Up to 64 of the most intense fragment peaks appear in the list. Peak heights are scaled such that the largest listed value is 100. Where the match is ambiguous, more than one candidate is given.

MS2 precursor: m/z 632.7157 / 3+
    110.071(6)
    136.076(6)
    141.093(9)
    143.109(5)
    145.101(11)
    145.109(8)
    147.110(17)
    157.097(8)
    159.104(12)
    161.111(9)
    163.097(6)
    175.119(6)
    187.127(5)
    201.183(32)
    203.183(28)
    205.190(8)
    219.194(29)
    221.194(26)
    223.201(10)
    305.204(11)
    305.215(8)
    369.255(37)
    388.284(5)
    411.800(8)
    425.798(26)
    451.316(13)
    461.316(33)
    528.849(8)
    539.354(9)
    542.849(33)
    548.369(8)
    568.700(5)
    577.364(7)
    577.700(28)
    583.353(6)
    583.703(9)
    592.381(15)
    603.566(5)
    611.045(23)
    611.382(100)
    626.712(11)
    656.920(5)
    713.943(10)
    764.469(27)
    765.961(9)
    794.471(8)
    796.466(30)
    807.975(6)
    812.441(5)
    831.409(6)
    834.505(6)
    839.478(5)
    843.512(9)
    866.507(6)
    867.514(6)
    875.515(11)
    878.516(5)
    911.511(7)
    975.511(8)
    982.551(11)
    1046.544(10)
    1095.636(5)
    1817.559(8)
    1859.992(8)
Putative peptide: [iTRAQ8plex]-K[iTRAQ8plex]IAYVK[iTRAQ8plex]DM[Oxidation]
ID confidence: firm, 99%
Other contenders: none
Precursor error: -3.5 ppm; Measured neutral mass: 1895.125 Da; Residues the ladder does not order: K6-M8
Fragment matches:
- 136.08: imm Y
- 305.22: tag ion
- 369.26: b1++
- 425.80: b2++
- 461.32: b3++
- 542.85: b4++
- 592.38: b5++
- 611.38: p-CH4SO+++
- 626.71: p-H2O+++
- 812.44: y4+
- 911.51: y5-CH4SO+
- 975.51: y5+
- 982.55: y6-CH4SO+
- 1046.54: y6+
- 1095.64: y7-CH4SO+

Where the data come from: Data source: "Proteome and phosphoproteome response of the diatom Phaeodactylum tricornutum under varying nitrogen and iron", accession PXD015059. Taxonomy: Phaeodactylum tricornutum. The sample: material: cells; fraction: fraction 1. Instrument = LTQ Orbitrap Velos.